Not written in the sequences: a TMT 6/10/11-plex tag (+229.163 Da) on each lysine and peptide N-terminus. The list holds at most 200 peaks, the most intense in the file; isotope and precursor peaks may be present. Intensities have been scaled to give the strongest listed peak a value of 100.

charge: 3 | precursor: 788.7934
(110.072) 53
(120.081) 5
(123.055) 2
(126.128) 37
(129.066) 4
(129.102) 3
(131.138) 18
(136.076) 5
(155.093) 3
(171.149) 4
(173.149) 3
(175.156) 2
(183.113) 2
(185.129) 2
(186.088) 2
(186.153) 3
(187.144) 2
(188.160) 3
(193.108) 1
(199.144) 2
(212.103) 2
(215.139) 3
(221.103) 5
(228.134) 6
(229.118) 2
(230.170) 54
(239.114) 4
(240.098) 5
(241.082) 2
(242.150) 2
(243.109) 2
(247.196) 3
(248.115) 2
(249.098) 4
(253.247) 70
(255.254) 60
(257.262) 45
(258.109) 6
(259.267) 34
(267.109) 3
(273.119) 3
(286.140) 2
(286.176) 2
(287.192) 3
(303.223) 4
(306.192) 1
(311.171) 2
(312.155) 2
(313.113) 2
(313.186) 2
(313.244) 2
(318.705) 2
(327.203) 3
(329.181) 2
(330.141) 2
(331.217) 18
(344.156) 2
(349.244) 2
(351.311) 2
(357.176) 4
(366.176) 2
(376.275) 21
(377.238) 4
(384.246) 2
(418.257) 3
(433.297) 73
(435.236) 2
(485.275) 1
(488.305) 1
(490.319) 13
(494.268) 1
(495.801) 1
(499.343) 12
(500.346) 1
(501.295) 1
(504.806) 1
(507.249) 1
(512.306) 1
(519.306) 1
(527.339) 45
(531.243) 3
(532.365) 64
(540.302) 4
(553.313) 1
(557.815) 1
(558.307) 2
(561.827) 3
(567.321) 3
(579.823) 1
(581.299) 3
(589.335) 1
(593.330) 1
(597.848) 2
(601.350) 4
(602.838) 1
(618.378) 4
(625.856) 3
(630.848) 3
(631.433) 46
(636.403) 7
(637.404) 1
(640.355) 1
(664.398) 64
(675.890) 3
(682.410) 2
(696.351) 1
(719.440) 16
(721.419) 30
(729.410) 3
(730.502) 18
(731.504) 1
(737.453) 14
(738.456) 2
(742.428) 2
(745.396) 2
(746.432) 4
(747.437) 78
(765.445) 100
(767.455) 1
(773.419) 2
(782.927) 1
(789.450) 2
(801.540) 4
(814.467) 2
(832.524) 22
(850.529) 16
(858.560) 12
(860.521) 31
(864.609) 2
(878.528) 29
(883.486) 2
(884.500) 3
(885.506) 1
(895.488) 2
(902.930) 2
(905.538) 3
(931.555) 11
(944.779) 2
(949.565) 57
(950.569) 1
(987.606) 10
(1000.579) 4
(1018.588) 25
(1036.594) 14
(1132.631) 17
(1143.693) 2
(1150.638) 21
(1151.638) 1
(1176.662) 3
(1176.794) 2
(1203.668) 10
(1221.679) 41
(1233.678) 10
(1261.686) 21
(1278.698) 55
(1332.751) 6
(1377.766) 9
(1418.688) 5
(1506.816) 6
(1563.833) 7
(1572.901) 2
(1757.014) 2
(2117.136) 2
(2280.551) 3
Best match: TPVHTIASNAGVEGAVVVGK
ID confidence: 0.99
Molecular formula: C99[13C]8H180N26[15N]2O31 | Monoisotopic mass: 2363.3578 Da | Error: +0.2 ppm | Bonds covered: 18 of 19 | Observed mass: 2363.358 Da
Assigned peaks: 110.072 is immonium H | 126.128 is reporter ion | 129.066 is int(AG) | 131.138 is reporter ion | 171.149 is int(VV-CO) | 185.129 is int(IA) | 186.088 is int(NA) | 187.144 is int(TI-CO) | 199.144 is int(VV) | 215.139 is int(TI) | 221.103 is int(HT-H2O) | 228.134 is int(AGV) | 229.118 is int(VE) | 230.170 is intact tag | 239.114 is int(HT) | 240.098 is int(EGA-H2O) | 243.109 is int(NAG) | 258.109 is int(EGA) | 273.119 is int(ASN) | 286.140 is int(GVE) | 286.176 is int(TIA) | 303.223 is a1 | 327.203 is int(GAVV) | 330.141 is int(SNAG) | 331.217 is b1 | 344.156 is int(ASNA) | 357.176 is int(AGVE) | 376.275 is y1 | 433.297 is y2 | 435.236 is int(PVHT) | 499.343 is a3 | 500.346 is a3+i | 527.339 is b3 | 532.365 is y3 | 630.848 is b11-H2O(2+) | 631.433 is y4 | 636.403 is a4 | 637.404 is a4+i | 664.398 is b4 | 730.502 is y5 | 731.504 is y5+i | 737.453 is a5 | 738.456 is a5+i | 745.396 is b13-NH3(2+) | 747.437 is b5-H2O | 765.445 is b5 | 773.419 is b14-H2O(2+) | 801.540 is y6 | 850.529 is a6 | 858.560 is y7 | 860.521 is b6-H2O | 878.528 is b6 | 931.555 is b7-H2O | 949.565 is b7 | 950.569 is b7+i | 987.606 is y8 | 1018.588 is b8-H2O | 1036.594 is b8 | 1132.631 is b9-H2O | 1143.693 is y10 | 1150.638 is b9 | 1151.638 is b9+i | 1203.668 is b10-H2O | 1221.679 is b10 | 1278.698 is b11 | 1377.766 is b12 | 1506.816 is b13 | 1563.833 is b14

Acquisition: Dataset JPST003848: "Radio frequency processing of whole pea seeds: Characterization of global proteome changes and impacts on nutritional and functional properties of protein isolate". Species: Lathyrus oleraceus subsp. oleraceus. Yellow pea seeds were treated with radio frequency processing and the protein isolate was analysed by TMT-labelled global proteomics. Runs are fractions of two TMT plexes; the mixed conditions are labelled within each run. Sample details: material: seed protein isolate. Proteins were cut into peptides with trypsin. The spectra were recorded on Q Exactive.